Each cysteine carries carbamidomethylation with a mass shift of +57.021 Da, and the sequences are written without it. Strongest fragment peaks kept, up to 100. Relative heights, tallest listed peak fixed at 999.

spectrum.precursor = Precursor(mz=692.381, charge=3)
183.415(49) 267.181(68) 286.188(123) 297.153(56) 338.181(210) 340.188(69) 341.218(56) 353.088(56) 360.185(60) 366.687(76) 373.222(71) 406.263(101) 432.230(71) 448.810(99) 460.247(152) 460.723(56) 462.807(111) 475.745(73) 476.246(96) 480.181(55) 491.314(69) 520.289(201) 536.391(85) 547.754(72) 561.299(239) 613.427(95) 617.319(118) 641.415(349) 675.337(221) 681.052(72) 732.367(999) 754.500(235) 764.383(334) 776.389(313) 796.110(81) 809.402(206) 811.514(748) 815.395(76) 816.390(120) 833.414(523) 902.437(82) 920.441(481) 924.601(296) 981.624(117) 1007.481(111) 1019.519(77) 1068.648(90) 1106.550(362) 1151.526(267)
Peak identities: b2-NH3 267.181, y2 286.188, int LGLG 341.218, y3 373.222, b7^2+ 406.263, y4 460.247, y9^2+ 460.723, b8^2+ 462.807, b9^2+ 491.314, y11^2+ 547.754, y5 561.299, b5 641.415, y6 675.337, b6 754.500, y7 776.389, b7 811.514, y8-H2O 815.395, y8-NH3 816.390, y8 833.414, y9-H2O 902.437, y9 920.441, b8 924.601, b9 981.624, y10 1007.481, b10 1068.648, y12 1151.526
Plausible peptides:
1) IR[Methyl]FPILGLGSSSGTNTSSPR[Methyl] [very likely, 85%]
PTMs: methylation on R2 and methylation on R20
Elemental formula: C90H151N27O29
Backbone bonds with an ion: 14 of 19
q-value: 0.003
Species: Homo sapiens

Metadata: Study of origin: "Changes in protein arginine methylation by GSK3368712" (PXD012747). The sample derives from Homo sapiens. The sample was digested using trypsin. Fragmented using HCD.